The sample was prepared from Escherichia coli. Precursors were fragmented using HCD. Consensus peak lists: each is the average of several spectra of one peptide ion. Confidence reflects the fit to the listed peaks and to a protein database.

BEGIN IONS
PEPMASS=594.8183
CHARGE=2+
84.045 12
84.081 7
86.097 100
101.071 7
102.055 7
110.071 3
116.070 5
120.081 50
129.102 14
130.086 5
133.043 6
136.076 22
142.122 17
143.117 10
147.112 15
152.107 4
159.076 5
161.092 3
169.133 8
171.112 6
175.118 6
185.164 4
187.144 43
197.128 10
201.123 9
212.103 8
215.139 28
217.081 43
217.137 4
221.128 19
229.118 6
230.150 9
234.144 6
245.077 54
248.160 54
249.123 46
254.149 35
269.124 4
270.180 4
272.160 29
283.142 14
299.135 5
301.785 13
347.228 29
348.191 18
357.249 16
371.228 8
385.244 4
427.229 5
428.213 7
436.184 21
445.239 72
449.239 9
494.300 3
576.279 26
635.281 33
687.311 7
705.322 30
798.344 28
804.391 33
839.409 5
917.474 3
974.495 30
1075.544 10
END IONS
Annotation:
y1	147.112
y2	234.144
y3	348.191
y4	445.239
y5	576.279
y6	705.322
y7	804.391
y8	917.474
y9	974.495
y10	1075.544
b2	215.139
b3	272.160
b4	385.244
y1-H2O	129.102
y1-NH3	130.086
y4-H2O	427.229
y4-NH3	428.213
y6-H2O	687.311
b2-H2O	197.128
b3-H2O	254.149
a2	187.144
a4	357.249
int. GL-CO	143.117
int. TG	159.076
int. GL	171.112
int. VE-CO	201.123
int. PN	212.103
int. VE	229.118
int. GLV	270.180
int. PNS	299.135
int. TGLV	371.228
imm(E-H2O)	84.045
imm(K-NH3)	84.081
imm(L/I)	86.097
imm(E)	102.055
Top candidate: ITGLVEMPNSK - 99%
Explained intensity: 55% | Bond coverage: 10 of 10 | Protein match: Protein TraB (traB, P41067)